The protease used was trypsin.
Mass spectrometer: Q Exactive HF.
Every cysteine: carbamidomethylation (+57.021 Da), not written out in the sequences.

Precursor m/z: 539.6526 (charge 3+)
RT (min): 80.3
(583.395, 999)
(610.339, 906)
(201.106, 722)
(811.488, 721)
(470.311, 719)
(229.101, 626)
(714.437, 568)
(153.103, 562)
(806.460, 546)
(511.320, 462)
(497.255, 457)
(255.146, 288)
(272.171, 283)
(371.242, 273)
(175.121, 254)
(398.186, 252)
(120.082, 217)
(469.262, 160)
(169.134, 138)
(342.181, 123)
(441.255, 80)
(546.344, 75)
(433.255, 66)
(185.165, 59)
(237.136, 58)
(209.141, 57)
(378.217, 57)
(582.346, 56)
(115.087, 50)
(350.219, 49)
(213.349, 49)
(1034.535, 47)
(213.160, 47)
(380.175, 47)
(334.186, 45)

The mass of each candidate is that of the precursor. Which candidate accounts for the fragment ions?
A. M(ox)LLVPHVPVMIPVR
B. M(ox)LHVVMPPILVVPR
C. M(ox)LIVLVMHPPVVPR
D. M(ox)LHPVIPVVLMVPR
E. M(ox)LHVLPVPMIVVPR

Chosen: E (M(ox)LHVLPVPMIVVPR). Looking at matched b and y ions, we get 5 for A, 9 for B, 4 for C, 5 for D and 11 for E.

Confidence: 0.99
Fragment annotation: y1 at 175.121 | y2 at 272.171 | y3 at 371.242 | y4 at 470.311 | y5 at 583.395 | y6 at 714.437 | y7 at 811.488 | b3 at 398.186 | b4 at 497.255 | b5 at 610.339 | b7 at 806.460 | y2-NH3 at 255.146 | b3-CH4SO at 334.186 | b3-H2O at 380.175 | b4-CH4SO at 433.255 | b5-CH4SO at 546.344 | a4 at 469.262 | a5 at 582.346 | int. VL-CO at 185.165 | int. PM-CO at 201.106 | int. HV-CO at 209.141 | int. VL at 213.160 | int. PM at 229.101 | int. HV at 237.136 | int. LHV at 350.219 | int. VPMI at 441.255